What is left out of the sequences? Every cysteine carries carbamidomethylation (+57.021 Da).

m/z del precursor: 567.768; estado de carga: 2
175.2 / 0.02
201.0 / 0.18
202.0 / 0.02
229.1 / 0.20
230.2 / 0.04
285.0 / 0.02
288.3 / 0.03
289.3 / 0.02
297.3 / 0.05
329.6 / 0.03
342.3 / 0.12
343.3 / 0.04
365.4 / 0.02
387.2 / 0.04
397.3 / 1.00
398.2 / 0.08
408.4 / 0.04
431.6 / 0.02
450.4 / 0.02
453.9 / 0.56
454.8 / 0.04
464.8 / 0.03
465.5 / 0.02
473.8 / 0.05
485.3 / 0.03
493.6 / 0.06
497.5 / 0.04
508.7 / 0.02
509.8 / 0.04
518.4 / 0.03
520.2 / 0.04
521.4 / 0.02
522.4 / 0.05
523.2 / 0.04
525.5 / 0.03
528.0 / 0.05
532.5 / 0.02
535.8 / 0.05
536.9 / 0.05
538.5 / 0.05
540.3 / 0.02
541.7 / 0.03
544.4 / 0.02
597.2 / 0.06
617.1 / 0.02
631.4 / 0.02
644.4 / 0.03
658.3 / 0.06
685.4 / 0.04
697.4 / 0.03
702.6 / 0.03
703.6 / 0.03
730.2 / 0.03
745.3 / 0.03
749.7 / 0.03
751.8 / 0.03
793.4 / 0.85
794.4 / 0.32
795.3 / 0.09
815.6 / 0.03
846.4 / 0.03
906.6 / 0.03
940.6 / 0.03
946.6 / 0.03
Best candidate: DLLPVM[Oxidation]CDR
Confidence: very high
Not ruled out: none in contention
Modifications: oxidation on M6; Formula: C46H79N13O16S2; Calculated monoisotopic mass: 1133.5209 Da; Intensity explained: 65%; Cleavages seen: 5 of 8; Source protein: Ubiquitin carboxyl-terminal hydrolase 7 (USP7, F1RKZ6); Protein's organism: Sus scrofa; Measured neutral mass: 1133.521 Da; Residues whose order the peaks leave open: D1-L2, P4-V5, C7-D8
Assignments: y1 = 175.2, a2 = 201.0, b2 = 229.1, b3 = 342.3, y6²⁺ = 397.3, y7²⁺ = 453.9, b5 = 538.5, y4 = 597.2, b6 = 685.4, y6 = 793.4, y6+i = 794.4

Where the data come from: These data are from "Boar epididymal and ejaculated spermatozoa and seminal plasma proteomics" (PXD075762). This sample is of Sus scrofa domesticus origin. Sample details: strain: Pietrain; material: ejaculated spermatozoa; health: mature fertile; fraction: gel band 3; extract: SDS extraction, SDS-PAGE in-gel tryptic digest. Protease: trypsin. The measurements used LTQ Orbitrap Velos as the mass spectrometer and CID for fragmentation. Fragment masses are of low resolution, good to about 0.5 m/z.